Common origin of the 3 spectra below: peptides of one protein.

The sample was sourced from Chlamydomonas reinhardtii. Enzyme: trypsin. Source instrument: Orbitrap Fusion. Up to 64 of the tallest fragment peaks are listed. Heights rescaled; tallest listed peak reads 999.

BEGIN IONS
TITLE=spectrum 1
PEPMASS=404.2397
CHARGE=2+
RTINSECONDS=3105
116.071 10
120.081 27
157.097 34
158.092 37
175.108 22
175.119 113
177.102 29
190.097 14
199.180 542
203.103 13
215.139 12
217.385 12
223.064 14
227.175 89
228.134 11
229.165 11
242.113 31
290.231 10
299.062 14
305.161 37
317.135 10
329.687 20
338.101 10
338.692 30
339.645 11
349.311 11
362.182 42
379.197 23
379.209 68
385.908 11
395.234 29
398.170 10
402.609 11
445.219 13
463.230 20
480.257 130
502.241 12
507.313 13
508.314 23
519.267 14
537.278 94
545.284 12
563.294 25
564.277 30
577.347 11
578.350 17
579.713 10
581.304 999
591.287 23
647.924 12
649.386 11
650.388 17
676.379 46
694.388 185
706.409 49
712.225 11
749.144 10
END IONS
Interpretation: IITTGFR
Conf.: 99%
Fragment assignments:
- 120.081: immonium F
- 158.092: y1-NH3
- 175.108: TT-CO internal
- 175.119: y1
- 199.180: a2
- 203.103: TT internal
- 215.139: IT internal
- 227.175: b2
- 305.161: y2-NH3
- 338.692: y6-H2O++
- 362.182: y3-NH3
- 379.209: y3
- 395.234: p-H2O++
- 463.230: y4-NH3
- 480.257: y4
- 563.294: y5-H2O
- 564.277: y5-NH3
- 581.304: y5
- 676.379: y6-H2O
- 694.388: y6

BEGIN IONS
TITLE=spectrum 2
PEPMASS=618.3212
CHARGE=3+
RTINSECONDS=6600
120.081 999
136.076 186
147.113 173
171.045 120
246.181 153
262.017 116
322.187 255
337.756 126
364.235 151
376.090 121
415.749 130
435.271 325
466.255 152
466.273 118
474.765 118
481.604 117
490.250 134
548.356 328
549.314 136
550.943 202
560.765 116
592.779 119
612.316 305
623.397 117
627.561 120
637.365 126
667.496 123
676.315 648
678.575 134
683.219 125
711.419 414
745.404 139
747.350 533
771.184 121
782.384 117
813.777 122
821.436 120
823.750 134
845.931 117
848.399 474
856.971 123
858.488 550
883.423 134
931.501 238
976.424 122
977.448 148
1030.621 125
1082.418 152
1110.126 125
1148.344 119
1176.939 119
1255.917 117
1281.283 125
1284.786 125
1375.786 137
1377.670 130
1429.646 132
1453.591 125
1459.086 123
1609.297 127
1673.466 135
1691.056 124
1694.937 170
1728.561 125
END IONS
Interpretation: AIHLIYFFTAGEDEVK
Conf.: 99%
Fragment assignments:
- 120.081: immonium F
- 136.076: immonium Y
- 147.113: y1
- 246.181: y2
- 322.187: b3
- 364.235: IHL internal
- 435.271: b4
- 490.250: y4
- 548.356: b5
- 612.316: p-H2O+++
- 676.315: y6
- 711.419: b6
- 747.350: y7
- 848.399: y8
- 858.488: b7
- 977.448: y9-H2O

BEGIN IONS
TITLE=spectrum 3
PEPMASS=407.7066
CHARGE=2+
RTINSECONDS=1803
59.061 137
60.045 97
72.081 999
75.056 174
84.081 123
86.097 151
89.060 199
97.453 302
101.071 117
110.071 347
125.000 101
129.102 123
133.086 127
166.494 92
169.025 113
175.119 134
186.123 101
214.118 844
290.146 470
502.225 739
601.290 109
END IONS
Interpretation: VNVPDDR
Conf.: 98%
Fragment assignments:
- 72.081: immonium V
- 175.119: y1
- 186.123: a2
- 214.118: b2
- 290.146: y2
- 502.225: y4
- 601.290: y5

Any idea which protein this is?
Obg-like ATPase 1 (CHLRE_02g104900v5, A8I495).

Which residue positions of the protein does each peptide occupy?
VNVPDDR (63-69), IITTGFR (291-297), AIHLIYFFTAGEDEVK (298-313).

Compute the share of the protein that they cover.
30 of 391 residues covered (8%).